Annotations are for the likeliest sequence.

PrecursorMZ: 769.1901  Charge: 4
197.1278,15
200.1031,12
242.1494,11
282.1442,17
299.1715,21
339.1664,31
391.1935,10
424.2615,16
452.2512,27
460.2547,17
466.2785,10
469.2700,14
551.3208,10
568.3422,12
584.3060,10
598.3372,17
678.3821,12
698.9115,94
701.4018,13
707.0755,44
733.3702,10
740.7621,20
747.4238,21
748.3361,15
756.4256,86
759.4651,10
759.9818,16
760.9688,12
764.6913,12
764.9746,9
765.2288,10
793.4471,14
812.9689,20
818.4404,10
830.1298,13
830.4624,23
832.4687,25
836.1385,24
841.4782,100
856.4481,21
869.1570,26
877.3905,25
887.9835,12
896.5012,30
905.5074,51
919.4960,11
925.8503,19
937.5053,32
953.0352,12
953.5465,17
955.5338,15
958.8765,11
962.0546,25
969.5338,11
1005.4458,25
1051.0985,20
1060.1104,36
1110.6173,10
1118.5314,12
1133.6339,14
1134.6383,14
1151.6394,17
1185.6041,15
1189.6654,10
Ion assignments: 698.9115 is y12++; 466.2785 is y12+++; 756.4256 is y13++ +N[+0.9840]; 812.9689 is y14++ +L; 841.4782 is y15++ +G; 905.5074 is y16++ +Q; 962.0546 is y17++ +L; 1060.1104 is y19++ +PV; 707.0755 is y19+++; 740.7621 is y20+++ +T; 1189.6654 is y22++ +GT; 793.4471 is y22+++; 836.1385 is y23+++ +Q; 869.1570 is y24+++ +V; 925.8503 is y26+++ +GL; 958.8765 is y27+++ +V; 200.1031 is b2 +QA; 299.1715 is b3 +V; 568.3422 is b6 +GLV; 1151.6394 is b12; 747.4238 is y13-H2O++; 832.4687 is y15-H2O++; 896.5012 is y16-H2O++; 953.0352 is y17-H2O++; 953.5465 is y17-NH3++; 1051.0985 is y19-H2O++; 282.1442 is b3-NH3; 339.1664 is b4-NH3; 452.2512 is b5-NH3; 551.3208 is b6-NH3; 937.5053 is b10-H2O; 1133.6339 is b12-H2O; 764.6913 is parent-H2O++++; 197.1278 is int(PV); 242.1494 is int(LQ); 1134.6383 is b12-H2O 13C
Proposed sequence: QAVGLVQGTTPVLQGLN[+0.9840]GAVFRPEVPLRR [90%]
Modified residues: deamidation on N17
Calculated mass: 3072.7196 Da
Error: +3.8 ppm
Explained intensity: 71%
Bond coverage: 13 of 28
Protein: D-3-phosphoglycerate dehydrogenase (PHGDH, O43175)
Protein's organism: Homo sapiens
Neutral mass: 3072.731 Da

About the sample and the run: organism=Homo sapiens. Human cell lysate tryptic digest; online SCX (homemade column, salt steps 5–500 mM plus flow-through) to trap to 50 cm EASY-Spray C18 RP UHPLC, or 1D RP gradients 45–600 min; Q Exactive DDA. Experimental condition: material: cell lysate tryptic digest; method: 1D RP UHPLC-MS/MS, 480 min gradient. Fragmentation method: HCD.